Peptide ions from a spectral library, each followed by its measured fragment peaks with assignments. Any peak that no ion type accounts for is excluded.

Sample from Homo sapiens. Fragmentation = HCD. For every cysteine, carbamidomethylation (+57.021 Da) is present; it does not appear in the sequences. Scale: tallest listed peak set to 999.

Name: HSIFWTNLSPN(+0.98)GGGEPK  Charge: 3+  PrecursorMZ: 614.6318
m/z=129.102 | I=999 | assignment=y1-H2O
m/z=756.352 | I=661 | assignment=y8
m/z=244.166 | I=563 | assignment=y2
m/z=110.072 | I=495 | assignment=immonium H
m/z=659.299 | I=483 | assignment=y7
m/z=120.081 | I=468 | assignment=immonium F
m/z=513.193 | I=441 | assignment=internal PN(+0.98)GGGE
m/z=544.272 | I=358 | assignment=y6
m/z=378.680 | I=320 | assignment=y8(2+)
m/z=886.421 | I=282 | assignment=b7
m/z=225.098 | I=251 | assignment=b2
m/z=147.113 | I=240 | assignment=y1
m/z=159.092 | I=198 | assignment=immonium W
m/z=173.129 | I=192 | assignment=internal SI-CO
m/z=130.086 | I=191 | assignment=y1-NH3
m/z=754.368 | I=149 | assignment=b6-H2O
m/z=671.332 | I=145 | assignment=b5
m/z=868.409 | I=136 | assignment=b7-H2O
m/z=338.182 | I=125 | assignment=b3
m/z=201.124 | I=122 | assignment=internal SI
m/z=643.333 | I=120 | assignment=a5
m/z=226.154 | I=115 | assignment=y2-H2O
m/z=738.345 | I=113 | assignment=y8-H2O
m/z=213.086 | I=105 | assignment=internal PN(+0.98)
m/z=548.285 | I=104 | assignment=internal IFWT
m/z=185.093 | I=99 | assignment=internal SP
m/z=216.098 | I=93 | assignment=internal TN
m/z=167.082 | I=91 | assignment=internal SP-H2O
m/z=157.097 | I=89 | assignment=internal SP-CO
m/z=843.383 | I=84 | assignment=y9
m/z=198.088 | I=80 | assignment=internal TN-H2O
m/z=642.280 | I=64 | assignment=y7-NH3
m/z=355.198 | I=63 | assignment=y3-H2O
Match probability: 99%

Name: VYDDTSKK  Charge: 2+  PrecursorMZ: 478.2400
m/z=136.076 | I=999 | assignment=immonium Y
m/z=693.344 | I=904 | assignment=y6
m/z=235.145 | I=820 | assignment=a2
m/z=856.407 | I=567 | assignment=y7
m/z=129.103 | I=294 | assignment=y1-H2O
m/z=463.289 | I=288 | assignment=y4
m/z=578.317 | I=275 | assignment=y5
m/z=216.135 | I=191 | assignment=internal SK
m/z=263.140 | I=103 | assignment=b2
m/z=675.334 | I=102 | assignment=y6-H2O
m/z=428.707 | I=94 | assignment=y7(2+)
m/z=275.209 | I=92 | assignment=y2
m/z=362.241 | I=89 | assignment=y3
m/z=838.397 | I=64 | assignment=y7-H2O
m/z=147.113 | I=63 | assignment=y1
m/z=279.098 | I=50 | assignment=internal YD
m/z=314.100 | I=49 | assignment=internal DDT-H2O
m/z=560.306 | I=44 | assignment=y5-H2O
m/z=317.183 | I=42 | assignment=internal TSK
m/z=419.142 | I=42 | assignment=internal DDTS
m/z=332.110 | I=41 | assignment=internal DDT
m/z=130.087 | I=40 | assignment=y1-NH3
m/z=394.125 | I=40 | assignment=internal YDD
m/z=198.124 | I=37 | assignment=internal SK-H2O
m/z=257.198 | I=33 | assignment=y2-H2O
m/z=495.174 | I=30 | assignment=internal YDDT
m/z=445.279 | I=30 | assignment=y4-H2O
m/z=231.062 | I=28 | assignment=internal DD
m/z=251.103 | I=25 | assignment=internal YD-CO
m/z=286.104 | I=24 | assignment=internal DTS-H2O
m/z=378.167 | I=21 | assignment=b3
m/z=299.173 | I=18 | assignment=internal TSK-H2O
m/z=344.230 | I=17 | assignment=y3-H2O
m/z=217.083 | I=15 | assignment=internal DT
m/z=493.197 | I=14 | assignment=b4
m/z=432.208 | I=14 | assignment=internal DTSK
m/z=304.116 | I=12 | assignment=internal DTS
m/z=419.702 | I=10 | assignment=y7-H2O(2+)
Match probability: 99%

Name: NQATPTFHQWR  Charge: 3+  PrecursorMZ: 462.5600
m/z=626.318 | I=999 | assignment=y4
m/z=489.259 | I=854 | assignment=y3
m/z=486.248 | I=801 | assignment=y7(2+)
m/z=773.387 | I=770 | assignment=y5
m/z=874.435 | I=516 | assignment=y6
m/z=313.663 | I=500 | assignment=y4(2+)
m/z=226.083 | I=421 | assignment=b2-NH3
m/z=361.200 | I=407 | assignment=y2
m/z=971.488 | I=364 | assignment=y7
m/z=110.072 | I=317 | assignment=immonium H
m/z=387.197 | I=269 | assignment=y5(2+)
m/z=175.120 | I=267 | assignment=y1
m/z=171.113 | I=251 | assignment=internal TP-CO
m/z=243.110 | I=233 | assignment=b2
m/z=181.098 | I=214 | assignment=internal TP-H2O
m/z=437.721 | I=214 | assignment=y6(2+)
m/z=199.108 | I=212 | assignment=internal TP
m/z=536.772 | I=192 | assignment=y8(2+)
m/z=120.081 | I=188 | assignment=immonium F
m/z=285.135 | I=117 | assignment=internal FH
m/z=428.717 | I=112 | assignment=y6-H2O(2+)
m/z=471.250 | I=104 | assignment=y3-H2O
m/z=472.233 | I=102 | assignment=y3-NH3
m/z=266.127 | I=98 | assignment=internal HQ
m/z=145.098 | I=82 | assignment=internal AT-CO
m/z=477.244 | I=81 | assignment=y7-H2O(2+)
m/z=477.739 | I=78 | assignment=y7-NH3(2+)
m/z=527.765 | I=76 | assignment=y8-H2O(2+)
m/z=563.286 | I=61 | assignment=y9-H2O(2+)
m/z=158.093 | I=60 | assignment=y1-NH3
m/z=413.195 | I=58 | assignment=internal FHQ
m/z=155.082 | I=57 | assignment=internal AT-H2O
m/z=173.093 | I=56 | assignment=internal AT
m/z=611.298 | I=56 | assignment=internal PTFHQ
m/z=609.294 | I=53 | assignment=y4-NH3
Match probability: 90%

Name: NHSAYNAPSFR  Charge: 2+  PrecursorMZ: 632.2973
m/z=1012.489 | I=999 | assignment=y9
m/z=252.109 | I=879 | assignment=b2
m/z=235.082 | I=558 | assignment=b2-NH3
m/z=925.455 | I=500 | assignment=y8
m/z=110.072 | I=433 | assignment=immonium H
m/z=854.409 | I=229 | assignment=y7
m/z=175.119 | I=195 | assignment=y1
m/z=339.139 | I=183 | assignment=b3
m/z=321.131 | I=118 | assignment=b3-H2O
m/z=994.473 | I=111 | assignment=y9-H2O
m/z=623.792 | I=103 | assignment=prec-NH3(2+)
m/z=322.116 | I=89 | assignment=b3-NH3
m/z=575.276 | I=80 | assignment=y10(2+)
m/z=506.275 | I=76 | assignment=y4
m/z=136.076 | I=76 | assignment=immonium Y
m/z=489.242 | I=72 | assignment=y4-NH3
m/z=224.114 | I=66 | assignment=a2
m/z=577.308 | I=62 | assignment=y5
Match probability: 99%